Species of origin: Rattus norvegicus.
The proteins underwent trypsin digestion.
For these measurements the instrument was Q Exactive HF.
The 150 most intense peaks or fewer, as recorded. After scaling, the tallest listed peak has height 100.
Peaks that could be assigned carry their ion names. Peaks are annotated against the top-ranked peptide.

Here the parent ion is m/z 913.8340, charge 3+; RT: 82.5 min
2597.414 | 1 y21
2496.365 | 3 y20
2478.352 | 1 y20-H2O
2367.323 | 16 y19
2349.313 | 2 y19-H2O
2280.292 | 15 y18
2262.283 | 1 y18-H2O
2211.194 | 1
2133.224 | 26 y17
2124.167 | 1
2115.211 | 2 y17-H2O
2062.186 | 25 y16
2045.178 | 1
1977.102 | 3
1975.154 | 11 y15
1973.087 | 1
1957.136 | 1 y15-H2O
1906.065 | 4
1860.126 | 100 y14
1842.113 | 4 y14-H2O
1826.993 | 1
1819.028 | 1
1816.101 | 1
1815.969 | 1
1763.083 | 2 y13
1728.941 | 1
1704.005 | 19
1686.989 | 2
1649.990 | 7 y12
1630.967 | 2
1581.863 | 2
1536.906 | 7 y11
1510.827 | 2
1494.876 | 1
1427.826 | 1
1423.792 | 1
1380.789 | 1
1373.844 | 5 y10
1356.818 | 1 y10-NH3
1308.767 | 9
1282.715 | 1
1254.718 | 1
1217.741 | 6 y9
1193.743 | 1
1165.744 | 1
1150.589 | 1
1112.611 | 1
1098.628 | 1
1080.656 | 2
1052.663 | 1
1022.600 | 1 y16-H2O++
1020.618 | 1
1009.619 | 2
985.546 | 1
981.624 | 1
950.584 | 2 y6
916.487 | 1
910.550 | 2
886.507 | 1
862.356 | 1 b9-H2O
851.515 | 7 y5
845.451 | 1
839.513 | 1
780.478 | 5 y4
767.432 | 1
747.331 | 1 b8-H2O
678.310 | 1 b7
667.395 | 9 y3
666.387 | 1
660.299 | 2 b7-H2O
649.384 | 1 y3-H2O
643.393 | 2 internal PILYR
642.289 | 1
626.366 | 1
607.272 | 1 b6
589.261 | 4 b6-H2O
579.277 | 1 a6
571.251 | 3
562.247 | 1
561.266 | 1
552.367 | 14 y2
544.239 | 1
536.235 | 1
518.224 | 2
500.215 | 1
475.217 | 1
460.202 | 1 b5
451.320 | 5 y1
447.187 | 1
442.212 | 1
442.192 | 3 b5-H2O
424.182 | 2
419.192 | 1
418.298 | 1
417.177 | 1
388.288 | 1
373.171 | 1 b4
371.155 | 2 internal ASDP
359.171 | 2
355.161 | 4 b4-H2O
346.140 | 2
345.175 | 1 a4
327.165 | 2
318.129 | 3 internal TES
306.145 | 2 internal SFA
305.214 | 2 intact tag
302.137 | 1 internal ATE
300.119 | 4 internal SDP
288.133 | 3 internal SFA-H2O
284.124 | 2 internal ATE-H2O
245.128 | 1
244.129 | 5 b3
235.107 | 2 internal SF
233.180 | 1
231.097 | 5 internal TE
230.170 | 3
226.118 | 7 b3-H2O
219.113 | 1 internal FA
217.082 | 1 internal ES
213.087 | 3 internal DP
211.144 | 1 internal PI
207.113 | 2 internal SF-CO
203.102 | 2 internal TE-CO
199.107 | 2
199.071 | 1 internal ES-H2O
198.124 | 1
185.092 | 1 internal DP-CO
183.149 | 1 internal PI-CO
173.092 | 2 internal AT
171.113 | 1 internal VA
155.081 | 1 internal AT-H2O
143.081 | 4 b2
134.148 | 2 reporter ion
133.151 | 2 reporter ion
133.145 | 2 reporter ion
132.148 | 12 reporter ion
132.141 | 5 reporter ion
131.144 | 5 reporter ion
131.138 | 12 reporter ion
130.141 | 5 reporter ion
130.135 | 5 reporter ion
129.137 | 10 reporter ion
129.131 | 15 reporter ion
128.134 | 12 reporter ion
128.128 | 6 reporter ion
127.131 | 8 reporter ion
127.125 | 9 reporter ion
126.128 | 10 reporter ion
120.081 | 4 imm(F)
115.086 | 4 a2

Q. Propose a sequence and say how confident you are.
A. AATESFASDPILYRPVAVALDTK[TMTpro] (prob. 0.99)

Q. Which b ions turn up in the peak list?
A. b2, b3, b4, b5, b6 and b7.

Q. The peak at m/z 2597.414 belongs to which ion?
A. What appears at m/z 2597.414 is y21, namely the last 21 residues (TESFASDPILYRPVAVALDTK), charge 1+.

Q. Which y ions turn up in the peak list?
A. y1, y2, y3, y4, y5, y6, y9, y10, y11, y12, y13, y14, y15, y16, y17, y18, y19, y20 and y21.

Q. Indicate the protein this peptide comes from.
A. Pyruvate kinase PKM (Pkm, P11980), residues 93 to 115 (other genes whose proteins hold it: 4).